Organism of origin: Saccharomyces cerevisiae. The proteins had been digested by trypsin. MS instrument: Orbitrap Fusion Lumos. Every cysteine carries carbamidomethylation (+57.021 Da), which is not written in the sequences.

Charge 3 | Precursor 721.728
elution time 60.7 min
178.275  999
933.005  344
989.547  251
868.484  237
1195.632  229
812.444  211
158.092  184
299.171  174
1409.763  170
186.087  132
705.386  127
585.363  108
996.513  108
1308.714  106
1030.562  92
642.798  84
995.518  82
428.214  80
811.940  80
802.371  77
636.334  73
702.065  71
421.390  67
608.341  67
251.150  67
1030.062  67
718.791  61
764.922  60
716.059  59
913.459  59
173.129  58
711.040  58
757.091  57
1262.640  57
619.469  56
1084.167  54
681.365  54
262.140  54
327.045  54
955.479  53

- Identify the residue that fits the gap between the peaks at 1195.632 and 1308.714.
  The two peaks differ by 113.082; this matches leucine or isoleucine (L/I), residue mass 113.084.

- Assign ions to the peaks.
  262.140 is y2 +DK | 585.363 is y5 +PLI | 995.518 is y9 | 1195.632 is y11 +SL | 1308.714 is y12 +L | 1409.763 is y13 +T | 705.386 is y13(2+) | 811.940 is y15(2+) +NV | 868.484 is y16(2+) +L | 933.005 is y17(2+) +E | 989.547 is y18(2+) +L | 186.087 is b2 +NA | 299.171 is b3 +L | 428.214 is b4 +E | 158.092 is a2

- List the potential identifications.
  NALELNVTLSLDASHPLIDK
Conf.: confident

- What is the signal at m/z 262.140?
  m/z 262.140 = y2; the last 2 residues (DK), charge 1+.